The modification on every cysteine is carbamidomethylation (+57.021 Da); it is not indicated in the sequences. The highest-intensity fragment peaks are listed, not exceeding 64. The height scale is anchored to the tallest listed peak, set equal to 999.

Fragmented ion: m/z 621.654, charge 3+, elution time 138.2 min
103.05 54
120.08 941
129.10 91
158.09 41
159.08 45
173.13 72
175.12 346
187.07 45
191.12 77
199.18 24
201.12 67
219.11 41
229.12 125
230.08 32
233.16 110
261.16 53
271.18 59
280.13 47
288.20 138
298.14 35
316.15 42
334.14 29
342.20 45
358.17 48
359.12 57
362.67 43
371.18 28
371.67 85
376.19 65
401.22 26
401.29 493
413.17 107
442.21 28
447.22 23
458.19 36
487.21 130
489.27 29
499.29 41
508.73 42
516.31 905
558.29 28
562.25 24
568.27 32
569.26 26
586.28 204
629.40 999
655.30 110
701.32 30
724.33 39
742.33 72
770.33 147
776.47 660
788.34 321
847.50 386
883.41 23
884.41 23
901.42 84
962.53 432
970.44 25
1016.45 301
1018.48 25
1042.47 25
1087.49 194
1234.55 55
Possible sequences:
  KNDEVSS[Formyl]LDAFLDLIR [fair, 70%]
  KNDEVS[Formyl]SLDAFLDLIR [speculative, 20%]
Localization is not certain.
Protein: Excitatory amino acid transporter 2 (Slc1a2, P43006); Position in protein: 158-173; Protein's organism: Mus musculus; Observed mass: 1861.940 Da
Assigned peaks, taking the likeliest candidate:
175.12,y1
288.20,y2
401.29,y3
516.31,y4
629.40,y5
776.47,y6
847.50,y7
962.53,y8
358.17,b3
487.21,b4
586.28,b5
788.34,b7
901.42,b8
1016.45,b9
508.73,b9^2
1087.49,b10
1234.55,b11
158.09,y1-NH3
271.18,y2-NH3
499.29,y4-NH3
568.27,b5-H2O
569.26,b5-NH3
655.30,b6-H2O
770.33,b7-H2O
883.41,b8-H2O
442.21,b8-H2O^2
558.29,a5
159.08,DA-CO internal
187.07,DA internal
191.12,AF-CO internal
201.12,EV-CO internal
219.11,AF internal
229.12,EV internal
230.08,ND internal
233.16,FL-CO internal
261.16,FL internal
298.14,EVS-H2O internal
316.15,EVS internal
334.14,DAF internal
342.20,LDL internal
359.12,NDE internal
376.19,FLD internal
447.22,LDAF internal
458.19,NDEV internal
489.27,FLDL internal
120.08,immonium F
884.41,b8-H2O+i

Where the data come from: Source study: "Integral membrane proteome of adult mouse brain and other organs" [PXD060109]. The sample was taken from Mus musculus. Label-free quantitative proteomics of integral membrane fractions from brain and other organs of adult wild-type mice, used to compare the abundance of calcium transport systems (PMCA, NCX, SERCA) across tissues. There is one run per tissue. Recorded for this sample: genotype: wild type; material: forebrain; extract: integral membrane fraction (carbonate-extracted); time: adult. Proteolysis: trypsin.